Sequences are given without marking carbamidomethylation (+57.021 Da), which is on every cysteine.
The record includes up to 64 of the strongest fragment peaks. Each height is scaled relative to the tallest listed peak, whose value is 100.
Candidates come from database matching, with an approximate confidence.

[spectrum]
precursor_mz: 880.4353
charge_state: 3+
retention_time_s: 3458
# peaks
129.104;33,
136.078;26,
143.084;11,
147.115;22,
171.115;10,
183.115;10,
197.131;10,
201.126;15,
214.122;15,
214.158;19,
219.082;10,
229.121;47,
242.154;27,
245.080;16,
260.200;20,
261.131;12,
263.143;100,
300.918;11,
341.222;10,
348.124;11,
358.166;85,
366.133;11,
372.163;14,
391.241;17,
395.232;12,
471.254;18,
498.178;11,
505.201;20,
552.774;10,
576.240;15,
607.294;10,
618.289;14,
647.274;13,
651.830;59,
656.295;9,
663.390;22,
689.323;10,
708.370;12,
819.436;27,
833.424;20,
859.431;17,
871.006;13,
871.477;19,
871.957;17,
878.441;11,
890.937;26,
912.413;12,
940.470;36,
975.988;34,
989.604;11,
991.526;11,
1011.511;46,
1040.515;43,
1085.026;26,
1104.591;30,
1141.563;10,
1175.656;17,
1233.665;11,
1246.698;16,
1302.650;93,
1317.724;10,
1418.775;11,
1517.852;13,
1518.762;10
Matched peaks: 263.14 -> y2, 391.24 -> y3, 878.44 -> y7, 552.77 -> y9^2, 1302.65 -> y11, 651.83 -> y11^2, 708.37 -> y12^2, 833.42 -> y14^2, 890.94 -> y15^2, 940.47 -> y16^2, 975.99 -> y17^2, 1011.51 -> y18^2, 1085.03 -> y19^2, 1141.56 -> y20^2, 229.12 -> b2, 358.17 -> b3, 471.25 -> b4, 618.29 -> b5, 689.32 -> b6, 859.43 -> b8, 201.13 -> a2, 143.08 -> int. AA, 171.12 -> int. AV, 219.08 -> int. M[Oxidation]A, 242.15 -> int. AAV, 245.08 -> int. DE, 261.13 -> int. LM[Oxidation], 348.12 -> int. DSY-18, 366.13 -> int. DSY, 505.20 -> int. DELM[Oxidation], 136.08 -> imm Y
Candidate: IDELM[Oxidation]AAVDSYIPTPERDTDKPF
Probability correct: 99%
Other possibilities: none
Mods: oxidation on M5 | Molecular formula: C116H179N27O41S | Calculated mass: 2638.2472 Da | Backbone bonds with an ion: 14 of 22 | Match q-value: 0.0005 | Precursor neutral mass: 2638.284 Da | Termini: one end was not made by the enzyme

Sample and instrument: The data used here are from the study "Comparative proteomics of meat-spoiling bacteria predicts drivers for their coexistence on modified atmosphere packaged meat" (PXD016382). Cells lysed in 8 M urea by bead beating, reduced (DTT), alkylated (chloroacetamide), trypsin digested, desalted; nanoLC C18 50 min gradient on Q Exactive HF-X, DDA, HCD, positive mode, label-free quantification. Sample details: material: bacterial cells; medium: meat simulation medium; time: exponential growth phase. The sample was digested using trypsin. Instrument and fragmentation method: Q Exactive HF-X, HCD.